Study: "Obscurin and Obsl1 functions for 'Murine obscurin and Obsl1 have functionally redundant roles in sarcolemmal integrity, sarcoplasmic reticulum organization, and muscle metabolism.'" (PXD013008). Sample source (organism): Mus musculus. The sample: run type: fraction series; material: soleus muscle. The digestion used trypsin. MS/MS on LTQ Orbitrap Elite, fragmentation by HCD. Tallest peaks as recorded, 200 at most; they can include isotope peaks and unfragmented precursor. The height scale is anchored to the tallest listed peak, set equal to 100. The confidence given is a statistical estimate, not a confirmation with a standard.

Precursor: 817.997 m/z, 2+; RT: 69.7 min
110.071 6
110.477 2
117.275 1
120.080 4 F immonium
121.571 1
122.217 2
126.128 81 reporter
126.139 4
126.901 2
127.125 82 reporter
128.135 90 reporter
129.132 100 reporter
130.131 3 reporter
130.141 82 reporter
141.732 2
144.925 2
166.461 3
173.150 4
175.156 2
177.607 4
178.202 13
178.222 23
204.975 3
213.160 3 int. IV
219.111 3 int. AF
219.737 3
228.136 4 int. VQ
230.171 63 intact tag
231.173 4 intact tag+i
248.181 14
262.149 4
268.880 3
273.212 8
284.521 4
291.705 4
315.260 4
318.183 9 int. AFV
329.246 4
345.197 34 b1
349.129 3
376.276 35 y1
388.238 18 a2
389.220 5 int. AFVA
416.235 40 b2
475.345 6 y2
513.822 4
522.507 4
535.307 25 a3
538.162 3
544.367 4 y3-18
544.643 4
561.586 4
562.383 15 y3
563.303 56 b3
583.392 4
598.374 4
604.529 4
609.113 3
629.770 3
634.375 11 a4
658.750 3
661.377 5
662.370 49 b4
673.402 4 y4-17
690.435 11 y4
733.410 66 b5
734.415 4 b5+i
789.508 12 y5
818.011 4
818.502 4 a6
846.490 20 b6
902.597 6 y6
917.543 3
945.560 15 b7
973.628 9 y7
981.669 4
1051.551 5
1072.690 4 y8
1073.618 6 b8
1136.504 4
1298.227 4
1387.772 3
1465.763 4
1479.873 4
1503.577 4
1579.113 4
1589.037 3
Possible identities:
1. [TMT6plex]-DAFVAIVQSVK[TMT6plex] (confident, 99%)
Mods: a TMT 6/10/11-plex tag on the N-terminus and a TMT 6/10/11-plex tag on K11 | Elemental formula: C70[13C]8H129N15[15N]2O20 | Bond coverage: 10 of 10 | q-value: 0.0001 | Observed mass: 1633.979 Da